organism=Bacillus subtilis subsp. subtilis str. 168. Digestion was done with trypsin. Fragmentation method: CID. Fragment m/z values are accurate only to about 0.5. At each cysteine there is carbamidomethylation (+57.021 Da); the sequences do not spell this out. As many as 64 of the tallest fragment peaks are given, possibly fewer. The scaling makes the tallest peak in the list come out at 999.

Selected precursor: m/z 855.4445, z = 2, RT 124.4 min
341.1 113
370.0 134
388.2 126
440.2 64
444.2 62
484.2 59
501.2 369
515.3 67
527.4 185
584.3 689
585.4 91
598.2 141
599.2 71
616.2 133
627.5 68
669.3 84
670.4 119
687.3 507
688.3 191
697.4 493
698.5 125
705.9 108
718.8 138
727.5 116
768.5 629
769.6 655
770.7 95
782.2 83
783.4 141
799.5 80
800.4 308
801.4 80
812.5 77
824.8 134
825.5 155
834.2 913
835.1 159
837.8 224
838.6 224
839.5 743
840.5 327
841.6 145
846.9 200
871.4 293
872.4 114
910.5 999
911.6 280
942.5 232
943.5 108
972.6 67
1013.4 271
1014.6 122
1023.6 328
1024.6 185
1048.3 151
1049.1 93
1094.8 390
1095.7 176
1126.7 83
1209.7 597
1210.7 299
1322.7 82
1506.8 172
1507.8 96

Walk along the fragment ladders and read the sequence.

The precursor ion (m/z 855.4445, charge 2+) has a neutral mass of 1708.874 Da.

y ions in order from the C-terminus, measured from water plus a proton (19.018):
y? 341.1: +322.1 = unidentified residues
y? 440.2: +99.1 = V
y? 527.4: +87.2 = S
y? 584.3: +56.9 = G
y? 697.4: +113.1 = L/I
y? 768.5: +71.1 = A
y? 839.5: +71.0 = A
y? 910.5: +71.0 = A
y? 1023.6: +113.1 = L/I
y? 1094.8: +71.2 = A
y? 1209.7: +114.9 = D
y? 1322.7: +113.0 = L/I
Gap from the last y ion to MH+: 387.2 = unidentified residues

Reading from the N-terminal end, the b series starts at a proton (1.007):
b? 388.2: +387.2 = unidentified residues
b? 501.2: +113.0 = L/I
b? 616.2: +115.0 = D
b? 687.3: +71.1 = A
b? 800.4: +113.1 = L/I
b? 871.4: +71.0 = A
b? 942.5: +71.1 = A
b? 1013.4: +70.9 = A
b? 1126.7: +113.3 = L/I
b? 1506.8: +380.1 = unidentified residues
MH+ less water exceeds the last b ion by 185.1, corresponding to a gap (could be A + N, or G + K/Q, in either order)

Given the precursor mass, the b ion at 1506.8 and the y ion at 341.1 break bonds that are 137.0 apart: H

What the steps support is [gap 387.2]LDALAAALGSVH[gap 185.1]; they leave the rest open. L stands for leucine or isoleucine, which have the same mass.

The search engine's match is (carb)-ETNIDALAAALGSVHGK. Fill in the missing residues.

387.2 = (carb)-ETN (calculated 387.139)
185.1 = GK (calculated 185.116)
Peptide mass: 1708.874 Da (calculated).

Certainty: probable
Marked peaks:
* 341.1 = y(3) +HGK
* 440.2 = y(4) +V
* 527.4 = y(5) +S
* 584.3 = y(6) +G
* 697.4 = y(7) +L
* 768.5 = y(8) +A
* 839.5 = y(9) +A
* 910.5 = y(10) +A
* 1023.6 = y(11) +L
* 1094.8 = y(12) +A
* 1209.7 = y(13) +D
* 1322.7 = y(14) +I
* 769.6 = y(16)(2+) +TN
* 388.2 = b(3) +(carb)-ETN
* 501.2 = b(4) +I
* 616.2 = b(5) +D
* 687.3 = b(6) +A
* 800.4 = b(7) +L
* 871.4 = b(8) +A
* 942.5 = b(9) +A
* 1013.4 = b(10) +A
* 1126.7 = b(11) +L
* 1506.8 = b(15)
* 484.2 = b(4)-NH3
* 598.2 = b(5)-H2O
* 669.3 = b(6)-H2O
* 670.4 = b(6)-NH3
* 783.4 = b(7)-NH3
* 585.4 = y(6)+i
* 688.3 = b(6)+i
* 698.5 = y(7)+i
* 801.4 = b(7)+i
* 840.5 = y(9)+i
* 872.4 = b(8)+i
* 911.6 = y(10)+i
* 943.5 = b(9)+i
* 1014.6 = b(10)+i
* 1024.6 = y(11)+i
* 1095.7 = y(12)+i
* 1210.7 = y(13)+i
* 1507.8 = b(15)+i